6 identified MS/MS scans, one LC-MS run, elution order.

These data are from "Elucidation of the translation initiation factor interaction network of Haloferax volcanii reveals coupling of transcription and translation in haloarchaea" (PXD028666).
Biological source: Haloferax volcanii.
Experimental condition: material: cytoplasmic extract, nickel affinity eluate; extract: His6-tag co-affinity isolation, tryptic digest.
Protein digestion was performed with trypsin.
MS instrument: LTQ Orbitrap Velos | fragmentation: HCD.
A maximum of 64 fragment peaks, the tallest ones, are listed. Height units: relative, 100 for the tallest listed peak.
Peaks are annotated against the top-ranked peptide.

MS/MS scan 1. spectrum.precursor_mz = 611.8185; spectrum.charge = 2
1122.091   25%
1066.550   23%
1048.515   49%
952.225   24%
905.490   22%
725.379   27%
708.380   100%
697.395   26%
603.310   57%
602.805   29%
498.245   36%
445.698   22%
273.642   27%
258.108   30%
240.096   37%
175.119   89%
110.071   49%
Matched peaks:
175.12 → y1+ +R
498.25 → y4+ +HAD
708.38 → y6+ +PI
258.11 → b2+ +EQ
1048.52 → b9+
240.10 → b2-H2O+
602.81 → precursor-H2O++
603.31 → precursor-NH3++
110.07 → immonium H
Putative IDs:
#1 EQTRPIHADR - probable

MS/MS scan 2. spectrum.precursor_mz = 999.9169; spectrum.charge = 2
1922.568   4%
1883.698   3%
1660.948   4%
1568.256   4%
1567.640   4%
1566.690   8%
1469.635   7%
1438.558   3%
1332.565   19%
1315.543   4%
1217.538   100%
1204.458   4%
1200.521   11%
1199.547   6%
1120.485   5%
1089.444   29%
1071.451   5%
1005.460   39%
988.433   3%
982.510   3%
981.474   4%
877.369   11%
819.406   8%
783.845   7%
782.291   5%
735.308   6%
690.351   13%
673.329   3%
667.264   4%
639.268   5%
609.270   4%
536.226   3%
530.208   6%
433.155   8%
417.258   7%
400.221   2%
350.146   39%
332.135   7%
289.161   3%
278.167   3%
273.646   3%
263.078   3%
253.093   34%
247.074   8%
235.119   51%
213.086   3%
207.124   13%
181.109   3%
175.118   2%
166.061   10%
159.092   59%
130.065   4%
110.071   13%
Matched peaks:
417.26 → y4+
690.35 → y7+ +GSE
819.41 → y8+ +E
1005.46 → y10+ +GE
1120.49 → y11+ +D
1217.54 → y12+ +P
609.27 → y12++
1332.57 → y13+ +D
1469.64 → y14+ +H
735.31 → y14++
1566.69 → y15+ +P
783.85 → y15++
247.07 → b2+ +MD
433.16 → b3+ +W
530.21 → b4+ +P
667.26 → b5+ +H
782.29 → b6+ +D
673.33 → y7-NH3+
988.43 → y10-NH3+
1200.52 → y12-NH3+
1315.54 → y13-NH3+
639.27 → a5+
207.12 → int. PH-CO
213.09 → int. DP
235.12 → int. PH
253.09 → int. HD
350.15 → int. PHD
536.23 → int. DWPH
110.07 → immonium H
159.09 → immonium W
Putative IDs:
#1 MDWPHDPDGEEGSEGGRK - secure

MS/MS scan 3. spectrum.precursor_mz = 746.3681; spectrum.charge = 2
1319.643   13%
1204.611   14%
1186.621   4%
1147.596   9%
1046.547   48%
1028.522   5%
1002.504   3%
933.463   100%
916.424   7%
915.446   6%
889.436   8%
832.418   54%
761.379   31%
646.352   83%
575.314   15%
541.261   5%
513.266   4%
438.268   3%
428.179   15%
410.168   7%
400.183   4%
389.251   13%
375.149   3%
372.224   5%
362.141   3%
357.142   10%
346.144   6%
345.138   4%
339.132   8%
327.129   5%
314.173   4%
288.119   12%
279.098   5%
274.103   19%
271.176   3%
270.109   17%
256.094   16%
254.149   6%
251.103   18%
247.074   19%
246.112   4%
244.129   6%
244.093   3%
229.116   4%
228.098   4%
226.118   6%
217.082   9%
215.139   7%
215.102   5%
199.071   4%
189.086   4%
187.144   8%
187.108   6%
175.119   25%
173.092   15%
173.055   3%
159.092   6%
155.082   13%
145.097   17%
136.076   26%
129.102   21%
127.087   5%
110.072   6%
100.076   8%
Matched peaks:
175.12 → y1+ +R
389.25 → y3+ +TL
575.31 → y5+ +GE
646.35 → y6+ +A
761.38 → y7+ +D
832.42 → y8+ +A
933.46 → y9+ +T
1046.55 → y10+ +L
1147.60 → y11+ +T
1204.61 → y12+ +G
1319.64 → y13+ +D
173.09 → b2+ +AT
288.12 → b3+ +D
345.14 → b4+ +G
271.18 → y2-NH3+
372.22 → y3-NH3+
915.45 → y9-H2O+
155.08 → b2-H2O+
270.11 → b3-H2O+
327.13 → b4-H2O+
428.18 → b5-H2O+
541.26 → b6-H2O+
145.10 → a2+
173.06 → int. DG
187.14 → int. TL-CO
189.09 → int. TD-CO
199.07 → int. TD-H2O
215.14 → int. TL
217.08 → int. TD
244.09 → int. DAG
256.09 → int. TDG-H2O
274.10 → int. TDG
375.15 → int. TDGT
Putative IDs:
#1 ATDGTLTADAGETLR - secure

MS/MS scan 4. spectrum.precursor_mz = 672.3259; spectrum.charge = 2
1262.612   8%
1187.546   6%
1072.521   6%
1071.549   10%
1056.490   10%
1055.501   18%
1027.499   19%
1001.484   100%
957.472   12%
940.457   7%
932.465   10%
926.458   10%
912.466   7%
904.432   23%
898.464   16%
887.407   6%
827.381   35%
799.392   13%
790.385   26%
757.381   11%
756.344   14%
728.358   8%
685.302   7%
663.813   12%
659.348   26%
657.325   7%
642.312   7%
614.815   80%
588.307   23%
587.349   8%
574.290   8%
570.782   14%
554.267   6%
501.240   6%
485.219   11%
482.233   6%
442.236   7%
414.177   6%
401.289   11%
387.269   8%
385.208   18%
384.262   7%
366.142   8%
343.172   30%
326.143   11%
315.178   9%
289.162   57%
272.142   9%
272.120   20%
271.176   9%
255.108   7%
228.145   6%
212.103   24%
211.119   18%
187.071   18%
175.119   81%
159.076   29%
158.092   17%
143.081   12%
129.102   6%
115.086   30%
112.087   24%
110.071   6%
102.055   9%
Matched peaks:
175.12 → y1+ +R
289.16 → y2+ +N
588.31 → y5+ +AVE
659.35 → y6+ +A
790.39 → y7+ +M
904.43 → y8+ +N
1001.48 → y9+ +P
501.24 → y9++
614.82 → y11++ +AR
187.07 → b2+ +DA
343.17 → b3+ +R
554.27 → b5+ +PN
685.30 → b6+ +M
756.34 → b7+ +A
827.38 → b8+ +A
926.46 → b9+ +V
1055.50 → b10+ +E
158.09 → y1-NH3+
642.31 → y6-NH3+
887.41 → y8-NH3+
570.78 → y10-NH3++
326.14 → b3-NH3+
159.08 → a2+
315.18 → a3+
799.39 → a8+
1027.50 → a10+
663.81 → precursor-NH3++
115.09 → int. AA-CO
143.08 → int. AA
212.10 → int. PN
228.15 → int. AR
485.22 → int. PNMAA
102.06 → immonium E
112.09 → immonium R-NH3
Putative IDs:
#1 DARPNMAAVENR - secure

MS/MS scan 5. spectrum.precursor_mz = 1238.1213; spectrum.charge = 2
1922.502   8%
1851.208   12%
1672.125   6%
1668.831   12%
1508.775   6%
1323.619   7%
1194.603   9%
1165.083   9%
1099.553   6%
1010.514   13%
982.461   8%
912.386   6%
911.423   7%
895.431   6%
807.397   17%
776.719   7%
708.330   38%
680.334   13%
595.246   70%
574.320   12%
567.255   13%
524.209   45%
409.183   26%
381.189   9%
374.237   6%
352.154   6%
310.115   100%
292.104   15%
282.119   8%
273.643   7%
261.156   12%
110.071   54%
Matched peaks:
261.16 → y3+ +GGK
374.24 → y4+ +I
574.32 → y6+ +EA
1010.51 → y10+
1668.83 → y17+
310.12 → b3+ +DGH
409.18 → b4+ +V
524.21 → b5+ +D
595.25 → b6+ +A
708.33 → b7+ +L
807.40 → b8+ +V
1165.08 → b24++
292.10 → b3-H2O+
1099.55 → b22-NH3++
282.12 → a3+
381.19 → a4+
567.26 → a6+
680.33 → a7+
110.07 → immonium H
Putative IDs:
#1 DGHVDALVTTGANLTHDAIEAIGGK - probable

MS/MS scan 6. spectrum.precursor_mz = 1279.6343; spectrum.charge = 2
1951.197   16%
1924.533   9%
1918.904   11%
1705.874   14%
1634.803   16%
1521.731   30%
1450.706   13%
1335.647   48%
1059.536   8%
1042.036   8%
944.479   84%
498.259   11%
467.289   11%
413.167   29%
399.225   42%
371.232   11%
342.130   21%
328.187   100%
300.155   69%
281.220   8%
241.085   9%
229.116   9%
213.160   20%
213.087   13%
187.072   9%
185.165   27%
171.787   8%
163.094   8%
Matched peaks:
944.48 → y9+
1335.65 → y12+ +YLD
1521.73 → y14+ +AD
1634.80 → y15+ +L
213.16 → b2+ +VL
328.19 → b3+ +D
399.23 → b4+ +A
185.17 → a2+
371.23 → a4+
187.07 → int. DA
213.09 → int. PD
300.16 → int. LDA
342.13 → int. PDE
413.17 → int. PDEA
Putative IDs:
#1 VLDALPDEALADYLDGRELGGVEQ - probable